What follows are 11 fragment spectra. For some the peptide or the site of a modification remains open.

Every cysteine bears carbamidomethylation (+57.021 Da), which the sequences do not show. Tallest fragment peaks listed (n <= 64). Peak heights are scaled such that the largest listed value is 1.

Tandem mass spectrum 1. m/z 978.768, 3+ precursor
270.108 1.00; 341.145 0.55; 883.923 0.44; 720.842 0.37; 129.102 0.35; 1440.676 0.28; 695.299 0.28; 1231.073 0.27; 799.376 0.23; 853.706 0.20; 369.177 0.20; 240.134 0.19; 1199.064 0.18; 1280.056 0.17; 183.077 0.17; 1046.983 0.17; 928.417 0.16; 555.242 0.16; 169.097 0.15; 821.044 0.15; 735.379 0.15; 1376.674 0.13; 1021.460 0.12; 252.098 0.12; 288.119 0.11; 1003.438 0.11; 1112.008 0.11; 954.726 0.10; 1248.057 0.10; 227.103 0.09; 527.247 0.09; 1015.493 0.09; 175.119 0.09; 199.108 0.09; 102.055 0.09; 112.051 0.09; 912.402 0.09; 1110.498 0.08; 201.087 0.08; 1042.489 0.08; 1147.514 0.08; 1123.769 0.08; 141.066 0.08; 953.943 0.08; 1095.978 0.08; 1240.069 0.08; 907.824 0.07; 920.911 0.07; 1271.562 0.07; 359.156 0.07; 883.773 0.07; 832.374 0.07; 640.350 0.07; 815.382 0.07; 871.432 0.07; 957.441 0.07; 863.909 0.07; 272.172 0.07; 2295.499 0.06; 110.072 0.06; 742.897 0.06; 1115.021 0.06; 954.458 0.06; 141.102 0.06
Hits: no confident match
Observed mass: 2933.282 Da

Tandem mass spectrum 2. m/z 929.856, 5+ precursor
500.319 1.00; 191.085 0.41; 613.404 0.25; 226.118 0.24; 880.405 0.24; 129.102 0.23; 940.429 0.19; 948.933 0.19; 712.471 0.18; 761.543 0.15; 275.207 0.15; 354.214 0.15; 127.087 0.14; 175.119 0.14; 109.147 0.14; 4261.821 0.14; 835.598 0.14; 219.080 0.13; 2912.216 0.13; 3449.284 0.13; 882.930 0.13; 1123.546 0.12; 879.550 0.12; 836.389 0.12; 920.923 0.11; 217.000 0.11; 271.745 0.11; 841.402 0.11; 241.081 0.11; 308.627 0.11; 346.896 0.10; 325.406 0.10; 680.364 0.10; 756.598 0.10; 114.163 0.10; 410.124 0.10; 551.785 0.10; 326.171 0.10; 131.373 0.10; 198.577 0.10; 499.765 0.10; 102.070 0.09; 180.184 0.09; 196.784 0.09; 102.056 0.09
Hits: no confident match
Observed mass: 4644.244 Da

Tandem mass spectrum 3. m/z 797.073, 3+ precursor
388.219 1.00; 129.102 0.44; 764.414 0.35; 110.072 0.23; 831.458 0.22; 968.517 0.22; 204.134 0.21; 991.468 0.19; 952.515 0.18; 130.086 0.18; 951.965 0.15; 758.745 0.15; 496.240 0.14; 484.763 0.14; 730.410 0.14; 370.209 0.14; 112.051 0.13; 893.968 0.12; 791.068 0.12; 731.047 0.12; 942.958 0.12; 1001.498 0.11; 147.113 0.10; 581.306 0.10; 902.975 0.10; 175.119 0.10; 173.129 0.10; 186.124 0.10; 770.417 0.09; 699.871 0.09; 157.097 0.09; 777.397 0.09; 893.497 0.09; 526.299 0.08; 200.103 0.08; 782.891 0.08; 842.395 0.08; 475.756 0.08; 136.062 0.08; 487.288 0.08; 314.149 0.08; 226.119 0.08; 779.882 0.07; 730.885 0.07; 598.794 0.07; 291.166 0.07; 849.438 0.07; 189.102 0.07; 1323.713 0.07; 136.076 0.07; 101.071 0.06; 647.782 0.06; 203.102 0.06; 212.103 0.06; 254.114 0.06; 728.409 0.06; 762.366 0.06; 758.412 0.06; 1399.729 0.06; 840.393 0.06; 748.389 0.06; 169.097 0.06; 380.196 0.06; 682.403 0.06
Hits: unassigned
Observed mass: 2388.197 Da

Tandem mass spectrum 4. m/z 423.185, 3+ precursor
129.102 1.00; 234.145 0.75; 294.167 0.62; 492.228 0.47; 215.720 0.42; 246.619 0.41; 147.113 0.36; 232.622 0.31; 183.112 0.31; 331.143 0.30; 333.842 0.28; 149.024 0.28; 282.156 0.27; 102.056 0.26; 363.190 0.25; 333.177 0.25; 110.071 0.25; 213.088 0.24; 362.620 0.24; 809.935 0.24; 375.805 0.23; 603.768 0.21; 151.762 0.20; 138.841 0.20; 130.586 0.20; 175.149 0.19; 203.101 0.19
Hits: not identified
Observed mass: 1266.533 Da

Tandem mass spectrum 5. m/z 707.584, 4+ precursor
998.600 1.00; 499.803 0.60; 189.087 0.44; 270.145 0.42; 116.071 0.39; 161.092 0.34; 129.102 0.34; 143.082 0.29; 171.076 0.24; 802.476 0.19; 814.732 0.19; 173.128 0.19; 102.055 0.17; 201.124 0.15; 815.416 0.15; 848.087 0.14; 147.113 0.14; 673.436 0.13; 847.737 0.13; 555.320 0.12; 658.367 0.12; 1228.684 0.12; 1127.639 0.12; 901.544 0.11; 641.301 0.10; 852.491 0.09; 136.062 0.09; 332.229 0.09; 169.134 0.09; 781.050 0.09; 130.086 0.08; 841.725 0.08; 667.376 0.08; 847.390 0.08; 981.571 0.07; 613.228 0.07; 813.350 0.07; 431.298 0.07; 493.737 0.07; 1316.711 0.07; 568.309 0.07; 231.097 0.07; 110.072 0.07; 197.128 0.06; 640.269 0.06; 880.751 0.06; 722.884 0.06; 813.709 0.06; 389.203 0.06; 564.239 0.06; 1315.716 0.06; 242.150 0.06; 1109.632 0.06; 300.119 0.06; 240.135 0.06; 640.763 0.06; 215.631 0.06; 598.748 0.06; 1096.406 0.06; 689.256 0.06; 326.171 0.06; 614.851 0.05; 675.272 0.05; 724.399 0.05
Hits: {"STVTGERQS[Phospho]GDGQESTEPVENKVGKK": 0.90}
Formula: C111H188N35O49P
Share of listed intensity explained: 70%
Observed mass: 2826.307 Da
Peak annotations: y9 998.600; y9^2+ 499.803; b2 189.087; b3-H2O 270.145; a2 161.092; y1-H2O 129.102; b2-H2O 171.076; y7 802.476; internal TV-CO 173.128; imm E 102.055; internal TV 201.124; y1 147.113; y6 673.436; y23^3+ 13C 847.737; y10-H2O^2+ 555.320; y12^2+ 658.367; y11 1228.684; y10 1127.639; y8 901.544; y3 332.229; internal PV-CO 169.134; y1-NH3 130.086; internal PVENKV 667.376; y23^3+ 847.390; y9-NH3 981.571; y4 431.298; y12 13C 1316.711; internal PVENK 568.309; internal TE 231.097; internal PV 197.128; y13^2+ 722.884; y22^3+ 813.709; b4 389.203; y12 1315.716; y10-H2O 1109.632; internal EPV 326.171; y11^2+ 614.851

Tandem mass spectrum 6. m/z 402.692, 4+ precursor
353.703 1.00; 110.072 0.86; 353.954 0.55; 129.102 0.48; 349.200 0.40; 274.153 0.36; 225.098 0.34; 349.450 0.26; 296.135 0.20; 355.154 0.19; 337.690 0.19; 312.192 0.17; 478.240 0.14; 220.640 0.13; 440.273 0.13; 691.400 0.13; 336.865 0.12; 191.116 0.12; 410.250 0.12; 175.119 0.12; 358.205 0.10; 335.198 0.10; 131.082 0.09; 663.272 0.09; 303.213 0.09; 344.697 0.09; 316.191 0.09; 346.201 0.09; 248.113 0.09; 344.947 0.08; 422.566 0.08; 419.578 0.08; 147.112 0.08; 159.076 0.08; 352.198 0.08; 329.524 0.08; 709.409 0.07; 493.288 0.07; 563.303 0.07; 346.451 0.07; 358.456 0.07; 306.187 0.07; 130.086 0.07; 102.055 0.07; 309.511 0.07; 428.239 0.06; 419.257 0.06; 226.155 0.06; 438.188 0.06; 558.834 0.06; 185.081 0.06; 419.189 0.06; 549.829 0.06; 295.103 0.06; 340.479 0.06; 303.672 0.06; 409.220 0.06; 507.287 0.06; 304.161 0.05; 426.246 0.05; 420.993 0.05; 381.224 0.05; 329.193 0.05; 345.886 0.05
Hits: {"HSAIS[Phospho]PKS[Phospho]SLHRK": 0.70, "HSAIS[Phospho]PKSS[Phospho]LHRK": 0.30}
Observed mass: 1606.739 Da
Peak annotations, taking the likeliest candidate: imm H 110.072; y1-H2O 129.102; b2 225.098; b3 296.135; b5-H3PO4 478.240; y3^2+ 220.640; y3 440.273; y2 303.213; y1 147.112; b7-H3PO4^2+ 352.198; y6-H3PO4 709.409; y1-NH3 130.086; y7-H3PO4^2+ 419.257; b4 409.220; a4 381.224

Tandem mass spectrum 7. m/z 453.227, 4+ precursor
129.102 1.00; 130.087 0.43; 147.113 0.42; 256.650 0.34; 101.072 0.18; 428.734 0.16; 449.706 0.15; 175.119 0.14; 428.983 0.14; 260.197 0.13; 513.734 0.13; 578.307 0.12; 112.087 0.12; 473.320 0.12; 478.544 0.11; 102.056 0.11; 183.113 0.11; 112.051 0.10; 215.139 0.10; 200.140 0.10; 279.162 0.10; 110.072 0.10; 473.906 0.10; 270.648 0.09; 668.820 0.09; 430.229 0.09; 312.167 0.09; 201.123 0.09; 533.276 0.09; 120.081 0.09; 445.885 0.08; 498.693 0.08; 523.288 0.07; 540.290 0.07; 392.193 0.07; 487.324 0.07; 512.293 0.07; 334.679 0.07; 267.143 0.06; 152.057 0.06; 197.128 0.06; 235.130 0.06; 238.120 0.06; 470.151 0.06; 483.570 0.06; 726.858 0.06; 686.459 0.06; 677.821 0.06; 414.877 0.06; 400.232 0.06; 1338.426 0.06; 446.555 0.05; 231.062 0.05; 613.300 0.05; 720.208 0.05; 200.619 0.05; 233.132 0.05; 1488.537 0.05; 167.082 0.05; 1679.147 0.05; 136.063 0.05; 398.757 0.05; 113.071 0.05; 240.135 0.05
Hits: {"RKDS[Phospho]AQDDQAKQVLK": 0.99}
Formula: C71H125N24O29P
Share of listed intensity explained: 52%
Observed mass: 1808.879 Da
Peak annotations: y1-H2O 129.102; y1-NH3 130.087; y1 147.113; imm Q 101.072; parent-H3PO4^4+ 428.734; b8-H3PO4^2+ 449.706; parent-H3PO4^4+ 13C 428.983; y2 260.197; b9-H3PO4^2+ 513.734; y10-NH3^2+ 578.307; imm R-NH3 112.087; b5-H3PO4^2+ 270.648; b8^2+ 498.693; b5-H3PO4 540.290; b7-H3PO4^2+ 392.193; y4 487.324; b6-H3PO4^2+ 334.679; b4-H3PO4^2+ 235.130; b13-H3PO4^2+ 726.858; y6 686.459; b3 400.232; b11-H3PO4^2+ 613.300; b3^2+ 200.619

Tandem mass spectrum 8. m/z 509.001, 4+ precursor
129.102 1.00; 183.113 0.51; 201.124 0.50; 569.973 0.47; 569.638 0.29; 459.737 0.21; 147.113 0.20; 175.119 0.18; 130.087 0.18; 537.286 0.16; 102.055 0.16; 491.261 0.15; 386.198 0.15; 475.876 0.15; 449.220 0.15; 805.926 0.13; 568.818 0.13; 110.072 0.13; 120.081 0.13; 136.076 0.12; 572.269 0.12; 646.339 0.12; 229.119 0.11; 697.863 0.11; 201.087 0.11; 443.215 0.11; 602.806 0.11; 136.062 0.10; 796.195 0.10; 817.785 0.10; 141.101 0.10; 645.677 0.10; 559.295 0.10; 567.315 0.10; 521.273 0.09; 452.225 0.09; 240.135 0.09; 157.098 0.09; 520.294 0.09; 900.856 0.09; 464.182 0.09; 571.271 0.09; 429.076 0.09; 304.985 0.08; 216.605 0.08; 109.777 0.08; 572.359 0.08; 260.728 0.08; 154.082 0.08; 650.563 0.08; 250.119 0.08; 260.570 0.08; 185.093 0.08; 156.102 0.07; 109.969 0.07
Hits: unidentified
Observed mass: 2031.975 Da

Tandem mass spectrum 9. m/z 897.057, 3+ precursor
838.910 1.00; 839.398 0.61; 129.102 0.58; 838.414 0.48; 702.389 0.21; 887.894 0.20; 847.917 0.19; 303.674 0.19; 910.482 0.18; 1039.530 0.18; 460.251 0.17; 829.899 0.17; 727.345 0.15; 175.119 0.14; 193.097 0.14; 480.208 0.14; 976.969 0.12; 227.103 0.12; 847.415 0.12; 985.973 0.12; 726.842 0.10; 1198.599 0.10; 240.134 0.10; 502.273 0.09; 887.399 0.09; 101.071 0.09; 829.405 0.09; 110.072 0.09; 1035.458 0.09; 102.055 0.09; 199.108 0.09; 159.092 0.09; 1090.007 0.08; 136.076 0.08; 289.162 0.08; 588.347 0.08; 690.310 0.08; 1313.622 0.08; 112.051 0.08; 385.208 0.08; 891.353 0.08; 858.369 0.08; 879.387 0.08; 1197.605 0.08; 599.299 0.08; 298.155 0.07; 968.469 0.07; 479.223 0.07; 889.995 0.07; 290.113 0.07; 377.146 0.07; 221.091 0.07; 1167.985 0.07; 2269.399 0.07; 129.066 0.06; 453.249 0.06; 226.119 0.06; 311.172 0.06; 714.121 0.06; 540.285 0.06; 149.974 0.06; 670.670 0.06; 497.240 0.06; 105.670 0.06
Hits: unknown
Observed mass: 2688.149 Da

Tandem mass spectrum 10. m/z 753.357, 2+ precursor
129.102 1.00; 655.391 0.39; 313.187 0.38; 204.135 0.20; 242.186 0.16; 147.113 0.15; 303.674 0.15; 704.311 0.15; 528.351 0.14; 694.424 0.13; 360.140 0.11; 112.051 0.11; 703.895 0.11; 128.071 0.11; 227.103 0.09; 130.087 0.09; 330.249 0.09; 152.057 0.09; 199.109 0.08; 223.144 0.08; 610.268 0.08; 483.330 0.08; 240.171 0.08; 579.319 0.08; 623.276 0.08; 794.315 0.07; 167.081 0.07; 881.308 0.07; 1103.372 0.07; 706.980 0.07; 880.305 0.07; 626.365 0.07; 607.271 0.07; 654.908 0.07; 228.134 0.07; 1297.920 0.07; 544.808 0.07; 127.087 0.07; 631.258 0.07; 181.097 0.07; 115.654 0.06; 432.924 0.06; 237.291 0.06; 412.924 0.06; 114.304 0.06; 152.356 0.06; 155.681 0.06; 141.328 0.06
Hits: no confident match
Observed mass: 1504.699 Da

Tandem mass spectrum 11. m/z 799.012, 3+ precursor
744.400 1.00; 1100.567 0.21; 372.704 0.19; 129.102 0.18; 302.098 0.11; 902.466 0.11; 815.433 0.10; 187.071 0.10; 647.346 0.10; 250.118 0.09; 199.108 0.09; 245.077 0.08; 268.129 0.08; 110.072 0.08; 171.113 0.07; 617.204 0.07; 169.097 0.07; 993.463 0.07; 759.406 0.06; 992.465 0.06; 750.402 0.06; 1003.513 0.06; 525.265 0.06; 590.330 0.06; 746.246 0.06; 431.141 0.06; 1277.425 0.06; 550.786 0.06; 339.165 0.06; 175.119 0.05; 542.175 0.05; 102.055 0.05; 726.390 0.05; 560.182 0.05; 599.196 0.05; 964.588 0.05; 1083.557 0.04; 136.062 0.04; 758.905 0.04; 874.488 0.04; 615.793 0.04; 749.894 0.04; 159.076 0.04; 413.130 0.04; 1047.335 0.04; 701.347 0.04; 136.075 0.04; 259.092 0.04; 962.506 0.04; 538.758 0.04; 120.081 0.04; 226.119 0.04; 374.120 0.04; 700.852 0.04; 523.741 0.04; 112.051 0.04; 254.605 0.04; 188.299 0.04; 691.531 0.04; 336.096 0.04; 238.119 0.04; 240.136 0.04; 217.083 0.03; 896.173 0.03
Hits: not identified
Observed mass: 2394.014 Da

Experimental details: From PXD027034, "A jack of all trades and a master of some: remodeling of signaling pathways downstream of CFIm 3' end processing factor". The sample was prepared from Homo sapiens. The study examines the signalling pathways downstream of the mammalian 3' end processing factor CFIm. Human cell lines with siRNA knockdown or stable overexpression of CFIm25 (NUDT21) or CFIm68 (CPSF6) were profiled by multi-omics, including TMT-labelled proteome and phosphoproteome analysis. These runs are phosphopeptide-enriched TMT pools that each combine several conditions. Acquired on Q Exactive HF.